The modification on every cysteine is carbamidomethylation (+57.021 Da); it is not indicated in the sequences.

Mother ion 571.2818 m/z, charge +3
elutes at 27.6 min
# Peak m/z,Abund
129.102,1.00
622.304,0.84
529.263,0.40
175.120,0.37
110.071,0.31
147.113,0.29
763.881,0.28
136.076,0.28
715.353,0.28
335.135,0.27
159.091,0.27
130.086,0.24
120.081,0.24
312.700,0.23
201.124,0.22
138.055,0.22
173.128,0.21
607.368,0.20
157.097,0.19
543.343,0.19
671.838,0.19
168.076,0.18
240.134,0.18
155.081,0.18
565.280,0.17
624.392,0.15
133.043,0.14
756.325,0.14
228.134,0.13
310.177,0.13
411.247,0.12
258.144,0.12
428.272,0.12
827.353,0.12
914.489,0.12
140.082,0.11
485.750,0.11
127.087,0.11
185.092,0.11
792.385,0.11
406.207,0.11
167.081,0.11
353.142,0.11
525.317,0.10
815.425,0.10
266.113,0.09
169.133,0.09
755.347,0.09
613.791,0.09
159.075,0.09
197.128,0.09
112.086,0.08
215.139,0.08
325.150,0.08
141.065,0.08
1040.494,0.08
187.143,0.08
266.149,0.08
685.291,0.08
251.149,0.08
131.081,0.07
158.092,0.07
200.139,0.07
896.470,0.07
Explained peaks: y1 +R = 175.120; y3 +PR = 428.272; y5 +PV = 624.392; y5 2+ = 312.700; y8 2+ +CGE = 485.750; y9 2+ +S = 529.263; y10 2+ +W = 622.304; y11 2+ +V = 671.838; y12 2+ +S = 715.353; y13 2+ +P = 763.881; y14 2+ +G = 792.385; y3-NH3 = 411.247; y5-NH3 = 607.368; y9-NH3 = 1040.494; y10-NH3 2+ = 613.791; b2-H2O = 168.076; b3-NH3 = 266.113; b4-NH3 = 353.142; a2 = 158.092; precursor-H2O 3+ = 565.280; R-NH3 immonium = 112.086; C(cam) immonium = 133.043; W immonium = 159.091
Call: QGPSVWSCGEPVPRR (very high)
Mods: only the fixed ones | Mass error: -1.4 ppm | Matched intensity: 41% | Observed mass: 1710.824 Da | Stretches of unproven order: C8-E10, P11-V12, P13-R14

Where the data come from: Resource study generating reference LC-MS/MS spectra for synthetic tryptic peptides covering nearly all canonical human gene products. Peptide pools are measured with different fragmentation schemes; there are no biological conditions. Conditions of this sample: run type: standard. Fragmentation method: HCD. The sample consists of synthetic peptides.